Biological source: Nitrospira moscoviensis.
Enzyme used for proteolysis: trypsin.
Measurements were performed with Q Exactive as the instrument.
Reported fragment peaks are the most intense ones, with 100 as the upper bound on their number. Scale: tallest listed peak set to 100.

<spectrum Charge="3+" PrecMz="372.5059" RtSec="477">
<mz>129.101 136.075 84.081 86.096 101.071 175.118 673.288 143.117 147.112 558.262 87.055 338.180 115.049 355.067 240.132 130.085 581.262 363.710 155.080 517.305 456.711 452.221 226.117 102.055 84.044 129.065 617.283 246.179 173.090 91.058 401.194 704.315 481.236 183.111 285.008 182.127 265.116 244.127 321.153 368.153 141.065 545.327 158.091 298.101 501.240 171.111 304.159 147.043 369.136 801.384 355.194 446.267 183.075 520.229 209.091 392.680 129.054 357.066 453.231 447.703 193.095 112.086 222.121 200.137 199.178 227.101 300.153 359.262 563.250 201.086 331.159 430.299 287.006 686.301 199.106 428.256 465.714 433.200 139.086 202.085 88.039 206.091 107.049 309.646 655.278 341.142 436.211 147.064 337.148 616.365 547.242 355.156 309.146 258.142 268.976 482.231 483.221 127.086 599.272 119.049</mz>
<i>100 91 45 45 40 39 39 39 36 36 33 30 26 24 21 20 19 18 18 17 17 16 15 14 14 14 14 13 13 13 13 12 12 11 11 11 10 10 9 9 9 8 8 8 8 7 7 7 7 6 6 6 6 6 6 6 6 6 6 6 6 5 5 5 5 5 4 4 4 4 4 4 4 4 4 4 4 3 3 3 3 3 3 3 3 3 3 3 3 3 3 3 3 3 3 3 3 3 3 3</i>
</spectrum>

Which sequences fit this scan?
GGAEKDGYYR (confident, 99%)

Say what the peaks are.
84.044 = imm(E-H2O) | 84.081 = imm(K-NH3) | 87.055 = a2 | 88.039 = imm(D) | 102.055 = imm(E) | 112.086 = imm(R-NH3) | 115.049 = b2 | 136.075 = imm(Y) | 158.091 = a3 | 175.118 = y1 | 321.153 = y2-NH3 | 337.148 = y5^2+ | 338.180 = y2 | 392.680 = y6-NH3^2+ | 401.194 = y6^2+ | 456.711 = y7-H2O^2+ | 465.714 = y7^2+ | 501.240 = y3 | 558.262 = y4 | 655.278 = y5-H2O | 673.288 = y5 | 801.384 = y6

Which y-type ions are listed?
y1, y2, y3, y4, y5, y6 and y7.

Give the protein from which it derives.
Rhamnogalacturonan lyase domain-containing protein (NITMOv2_3655, A0A0K2GHF5), residues 182 to 191.

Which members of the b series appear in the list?
b2.